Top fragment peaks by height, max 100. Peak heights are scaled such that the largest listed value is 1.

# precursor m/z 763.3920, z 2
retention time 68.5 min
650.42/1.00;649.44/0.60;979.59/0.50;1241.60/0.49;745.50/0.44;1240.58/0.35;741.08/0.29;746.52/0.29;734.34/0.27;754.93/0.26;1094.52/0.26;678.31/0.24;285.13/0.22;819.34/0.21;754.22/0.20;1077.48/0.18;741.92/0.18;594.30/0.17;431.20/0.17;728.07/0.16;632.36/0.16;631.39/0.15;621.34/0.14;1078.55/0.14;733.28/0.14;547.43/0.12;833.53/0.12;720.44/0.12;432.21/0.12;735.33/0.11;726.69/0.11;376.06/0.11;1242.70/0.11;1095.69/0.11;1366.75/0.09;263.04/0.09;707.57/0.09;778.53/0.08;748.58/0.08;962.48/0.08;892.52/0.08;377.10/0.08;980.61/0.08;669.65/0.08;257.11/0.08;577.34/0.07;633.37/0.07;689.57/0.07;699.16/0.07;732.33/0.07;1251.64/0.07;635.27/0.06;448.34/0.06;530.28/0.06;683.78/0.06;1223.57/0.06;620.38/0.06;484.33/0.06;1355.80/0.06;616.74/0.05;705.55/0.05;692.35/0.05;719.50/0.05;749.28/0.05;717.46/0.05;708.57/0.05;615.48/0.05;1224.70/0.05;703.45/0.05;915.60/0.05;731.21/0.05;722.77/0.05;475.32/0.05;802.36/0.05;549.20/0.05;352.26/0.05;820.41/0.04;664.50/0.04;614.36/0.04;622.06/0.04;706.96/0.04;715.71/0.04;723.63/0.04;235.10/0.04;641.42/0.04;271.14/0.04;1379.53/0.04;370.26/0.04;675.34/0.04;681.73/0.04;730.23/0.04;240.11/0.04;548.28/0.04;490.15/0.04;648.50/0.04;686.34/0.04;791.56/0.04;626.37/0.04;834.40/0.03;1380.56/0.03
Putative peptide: [Carbamidomethyl]-LNFDSNALYRQK
Match probability: 70%
Lower-ranked matches: none of these (30%)
Labelled peaks:
285.13 b2
431.20 y3
432.21 b3
530.28 b4-17
577.34 y4-17
594.30 y4
621.34 y10(2+)
678.31 y11(2+)
707.57 y5
708.57 y5 13C
730.23 b6-18
731.21 b6-17
754.22 p-18(2+)
778.53 y6
802.36 b7-17
819.34 b7
820.41 b7 13C
892.52 y7
962.48 y8-17
979.59 y8
980.61 y8 13C
1077.48 b9-18 or y9-17
1094.52 y9
1095.69 y9 13C
1241.60 y10
1242.70 y10 13C
1251.64 b10

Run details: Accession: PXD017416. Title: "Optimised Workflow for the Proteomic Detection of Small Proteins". Organism(s): Bacillus subtilis subsp. subtilis str. 168. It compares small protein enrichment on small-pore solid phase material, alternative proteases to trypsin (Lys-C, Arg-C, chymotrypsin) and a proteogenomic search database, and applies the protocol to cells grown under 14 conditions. Experimental condition: strain: 168 trp+; material: cells; extract: Lys-C digest; method: LTQ Orbitrap Elite, CID. Proteins were cut into peptides with trypsin. For these spectra the fragmentation method was CID. Expect fragment mass errors of up to 0.5 m/z.